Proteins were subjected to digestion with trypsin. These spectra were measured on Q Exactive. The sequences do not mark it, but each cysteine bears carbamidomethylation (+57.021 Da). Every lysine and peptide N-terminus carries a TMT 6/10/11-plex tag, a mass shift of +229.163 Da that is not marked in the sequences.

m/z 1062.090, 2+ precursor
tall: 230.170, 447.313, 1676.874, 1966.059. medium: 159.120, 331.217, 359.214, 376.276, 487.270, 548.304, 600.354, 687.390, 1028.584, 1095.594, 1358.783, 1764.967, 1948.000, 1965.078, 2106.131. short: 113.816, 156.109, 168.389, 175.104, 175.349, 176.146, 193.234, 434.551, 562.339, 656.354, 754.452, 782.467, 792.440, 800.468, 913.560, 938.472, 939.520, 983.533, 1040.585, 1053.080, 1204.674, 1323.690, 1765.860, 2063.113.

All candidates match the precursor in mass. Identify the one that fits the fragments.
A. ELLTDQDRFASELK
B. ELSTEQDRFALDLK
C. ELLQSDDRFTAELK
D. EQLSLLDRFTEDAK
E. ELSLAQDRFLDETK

D. Number of matched b and y ions: 3 for A, 3 for B, 5 for C, 16 for D and 3 for E.

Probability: 99%
Labelled peaks:
- 376.276: y1 +K
- 447.313: y2 +A
- 562.339: y3 +D
- 792.440: y5 +TE
- 1095.594: y7 +RF
- 548.304: y7²⁺
- 1323.690: y9 +LD
- 1764.967: y13
- 359.214: b1 +E
- 487.270: b2 +Q
- 600.354: b3 +L
- 687.390: b4 +S
- 800.468: b5 +L
- 913.560: b6 +L
- 1028.584: b7 +D
- 1676.874: b12
- 782.467: b5-H2O
- 331.217: a1
- 1053.080: parent-H2O²⁺
- 230.170: intact tag